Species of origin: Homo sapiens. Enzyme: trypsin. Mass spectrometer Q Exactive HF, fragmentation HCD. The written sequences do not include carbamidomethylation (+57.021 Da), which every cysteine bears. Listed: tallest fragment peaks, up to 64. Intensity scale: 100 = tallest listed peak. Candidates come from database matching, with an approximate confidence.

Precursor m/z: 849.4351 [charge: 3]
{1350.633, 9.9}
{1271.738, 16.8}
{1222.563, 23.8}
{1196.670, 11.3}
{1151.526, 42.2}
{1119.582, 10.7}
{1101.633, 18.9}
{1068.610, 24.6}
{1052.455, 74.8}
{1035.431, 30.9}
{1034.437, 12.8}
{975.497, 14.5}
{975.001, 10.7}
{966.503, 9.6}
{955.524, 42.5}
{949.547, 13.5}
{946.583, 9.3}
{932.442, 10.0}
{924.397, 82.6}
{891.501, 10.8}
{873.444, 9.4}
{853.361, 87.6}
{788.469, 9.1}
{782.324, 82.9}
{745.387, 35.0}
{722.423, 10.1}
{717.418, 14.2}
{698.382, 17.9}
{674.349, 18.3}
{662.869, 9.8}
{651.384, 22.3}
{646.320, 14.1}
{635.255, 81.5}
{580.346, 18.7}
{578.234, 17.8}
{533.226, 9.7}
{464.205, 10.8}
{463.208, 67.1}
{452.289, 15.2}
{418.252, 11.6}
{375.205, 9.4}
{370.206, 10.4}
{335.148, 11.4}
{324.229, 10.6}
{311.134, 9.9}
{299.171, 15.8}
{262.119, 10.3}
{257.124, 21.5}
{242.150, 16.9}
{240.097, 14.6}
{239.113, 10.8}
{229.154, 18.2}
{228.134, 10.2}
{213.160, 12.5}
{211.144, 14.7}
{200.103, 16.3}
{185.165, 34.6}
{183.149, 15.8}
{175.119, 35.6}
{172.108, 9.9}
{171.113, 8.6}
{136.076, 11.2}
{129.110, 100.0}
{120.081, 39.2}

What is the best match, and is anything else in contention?
LVGGFAEAPLLQQAVQAAFGDQCR
Conf.: high

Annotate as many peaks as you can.
853.361,y7
782.324,y6
924.397,y8
635.255,y5
1052.455,y9
463.208,y3
955.524,b10
1151.526,y10
120.081,F immonium
175.119,y1
745.387,b8
185.165,a2
1035.431,y9-NH3
1068.610,b11
1222.563,y11
651.384,internal-PLLQQA
257.124,internal-QQ
580.346,internal-PLLQQ
674.349,b7
578.234,y4
242.150,internal-LQ
200.103,internal-QA
183.149,internal-PL-CO
299.171,internal-QAV
452.289,internal-PLLQ
211.144,internal-PL
1034.437,y9-H2O
213.160,b2
335.148,y2
1196.670,b12
324.229,internal-PLL
370.206,internal-LQQ
262.119,internal-GGF
228.134,internal-VQ
1350.633,y12
172.108,internal-QA-CO
171.113,internal-AV